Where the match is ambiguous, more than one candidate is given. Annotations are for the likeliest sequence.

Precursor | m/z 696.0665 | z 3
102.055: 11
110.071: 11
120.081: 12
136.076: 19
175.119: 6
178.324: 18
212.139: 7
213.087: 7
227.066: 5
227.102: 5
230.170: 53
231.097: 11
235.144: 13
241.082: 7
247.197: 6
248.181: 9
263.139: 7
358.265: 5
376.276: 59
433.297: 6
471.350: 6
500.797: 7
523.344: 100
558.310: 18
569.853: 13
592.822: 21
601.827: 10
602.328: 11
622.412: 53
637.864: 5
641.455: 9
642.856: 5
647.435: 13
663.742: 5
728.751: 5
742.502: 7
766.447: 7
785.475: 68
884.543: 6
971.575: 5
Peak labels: {"376.276": "y1", "523.344": "y2", "622.412": "y3", "785.475": "y4", "884.543": "y5", "971.575": "y6", "358.265": "b1", "471.350": "b2", "641.455": "b4", "742.502": "b5", "500.797": "b7^2+", "558.310": "b8^2+", "601.827": "b9^2+", "592.822": "b9-H2O^2+", "213.087": "internal TE-H2O", "231.097": "internal TE", "235.144": "internal VY-CO", "263.139": "internal VY", "102.055": "imm E", "120.081": "imm F", "136.076": "imm Y", "230.170": "tag ion", "602.328": "b9^2+ iso1"}
Best hit: (tmt)-KLGLTEEDSVYVFK(tmt) (0.75) / K(tmt)LGLTEEDSVYVFK(tmt) (0.25)
Organism: Mus musculus | Neutral mass: 2085.178 Da

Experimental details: Origin (species): Mus musculus. Sample conditions: strain: C57BL/6J; material: quadriceps muscle; extract: TiO2 phosphopeptide enrichment (acetyl-lysine flow-through); sex: male; mixed groups: young, aged, aged + Corylin, pooled reference. For digestion, trypsin was used. Instrument used: Orbitrap Fusion Lumos.